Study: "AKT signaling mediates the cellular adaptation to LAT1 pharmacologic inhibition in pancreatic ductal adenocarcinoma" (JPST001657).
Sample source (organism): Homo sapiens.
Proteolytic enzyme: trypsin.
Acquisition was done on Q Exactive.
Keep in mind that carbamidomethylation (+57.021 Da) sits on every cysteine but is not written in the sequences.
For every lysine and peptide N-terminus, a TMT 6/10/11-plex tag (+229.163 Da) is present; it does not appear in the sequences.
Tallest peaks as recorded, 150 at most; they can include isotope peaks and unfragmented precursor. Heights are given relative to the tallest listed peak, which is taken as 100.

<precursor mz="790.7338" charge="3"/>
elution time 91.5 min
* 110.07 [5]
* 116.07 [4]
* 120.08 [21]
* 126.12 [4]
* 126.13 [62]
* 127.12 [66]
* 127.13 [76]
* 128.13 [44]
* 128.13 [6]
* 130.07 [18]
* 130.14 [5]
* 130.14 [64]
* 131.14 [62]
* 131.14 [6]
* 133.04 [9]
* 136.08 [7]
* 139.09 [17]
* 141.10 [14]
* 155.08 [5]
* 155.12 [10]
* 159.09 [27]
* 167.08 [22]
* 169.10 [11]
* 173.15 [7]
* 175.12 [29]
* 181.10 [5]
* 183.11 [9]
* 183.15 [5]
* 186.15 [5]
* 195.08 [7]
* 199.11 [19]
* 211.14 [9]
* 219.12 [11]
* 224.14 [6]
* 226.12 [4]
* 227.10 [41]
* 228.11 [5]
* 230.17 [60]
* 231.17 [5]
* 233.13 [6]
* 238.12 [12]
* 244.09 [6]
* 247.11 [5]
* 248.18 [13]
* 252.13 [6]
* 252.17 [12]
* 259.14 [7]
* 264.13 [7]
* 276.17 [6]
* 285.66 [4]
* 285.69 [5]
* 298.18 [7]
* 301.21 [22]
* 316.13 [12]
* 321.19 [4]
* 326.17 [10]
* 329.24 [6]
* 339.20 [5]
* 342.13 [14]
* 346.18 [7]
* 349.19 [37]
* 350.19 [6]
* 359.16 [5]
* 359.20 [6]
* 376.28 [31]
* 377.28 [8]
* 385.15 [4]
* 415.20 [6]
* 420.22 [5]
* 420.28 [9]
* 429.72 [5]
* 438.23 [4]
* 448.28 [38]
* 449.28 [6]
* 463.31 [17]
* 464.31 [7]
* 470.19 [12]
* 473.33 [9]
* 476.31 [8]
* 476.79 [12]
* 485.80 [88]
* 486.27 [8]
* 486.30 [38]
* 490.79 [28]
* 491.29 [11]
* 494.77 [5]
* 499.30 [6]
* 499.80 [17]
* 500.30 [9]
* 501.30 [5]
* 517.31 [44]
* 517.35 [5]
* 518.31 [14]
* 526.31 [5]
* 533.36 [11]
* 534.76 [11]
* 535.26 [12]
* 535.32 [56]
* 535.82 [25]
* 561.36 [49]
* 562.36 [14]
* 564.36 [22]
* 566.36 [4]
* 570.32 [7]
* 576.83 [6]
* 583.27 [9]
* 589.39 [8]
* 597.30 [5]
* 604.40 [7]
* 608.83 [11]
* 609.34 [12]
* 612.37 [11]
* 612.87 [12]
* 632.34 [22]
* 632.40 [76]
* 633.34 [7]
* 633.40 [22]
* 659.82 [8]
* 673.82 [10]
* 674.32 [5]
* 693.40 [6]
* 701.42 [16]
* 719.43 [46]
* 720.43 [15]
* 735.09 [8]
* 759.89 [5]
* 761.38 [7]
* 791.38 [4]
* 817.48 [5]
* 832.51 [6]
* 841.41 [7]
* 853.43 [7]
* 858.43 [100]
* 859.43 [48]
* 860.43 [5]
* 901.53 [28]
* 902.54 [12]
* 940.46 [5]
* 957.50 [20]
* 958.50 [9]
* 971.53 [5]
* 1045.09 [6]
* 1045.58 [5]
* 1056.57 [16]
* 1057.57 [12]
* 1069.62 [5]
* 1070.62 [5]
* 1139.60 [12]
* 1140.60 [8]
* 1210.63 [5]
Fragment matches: 175.12 y1 +R; 276.17 y2 +T; 517.31 y4 +QL; 632.34 y5 +D; 761.38 y6 +E; 858.43 y7 +P; 429.72 y7++; 957.50 y8 +V; 1056.57 y9 +V; 301.21 b1 +A; 448.28 b2 +F; 561.36 b3 +L; 632.40 b4 +A; 719.43 b5 +S; 832.51 b6 +L; 259.14 y2-NH3; 499.30 y4-H2O; 841.41 y7-NH3; 1139.60 y10-CH4SO; 1210.63 y11-CH4SO; 701.42 b5-H2O; 901.53 b7-H3PO4; 1069.62 b9-H3PO4; 420.28 a2; 533.36 a3; 604.40 a4; 316.13 PAM[Oxidation] internal; 326.17 VPE internal; 342.13 PED internal; 346.18 M[Oxidation]VV internal; 415.20 PAM[Oxidation]V internal; 470.19 PEDQ internal; 583.27 PEDQL internal; 120.08 F immonium; 230.17 intact tag; 126.12 reporter ion; 126.13 reporter ion; 127.12 reporter ion; 127.13 reporter ion; 128.13 reporter ion; 128.13 reporter ion; 130.14 reporter ion; 130.14 reporter ion; 131.14 reporter ion; 131.14 reporter ion; 231.17 intact tag isotope; 449.28 b2 isotope; 518.31 y4 isotope; 562.36 b3 isotope; 633.34 y5 isotope; 633.40 b4 isotope; 720.43 b5 isotope; 859.43 y7 isotope; 860.43 y7 2nd isotope; 902.54 b7-H3PO4 isotope; 958.50 y8 isotope; 1057.57 y9 isotope; 1070.62 b9-H3PO4 isotope; 1140.60 y10-CH4SO isotope
Match: AFLASLS[Phospho]PAM[Oxidation]VVPEDQLTR (prob. 99%)
Modified residues: phosphorylation on S7 and oxidation on M10; Matched intensity: 56%; Cleavages seen: 14 of 18; Protein's organism: Homo sapiens; Observed mass: 2369.180 Da; Residues the ladder does not order: S7-M10, Q16-L17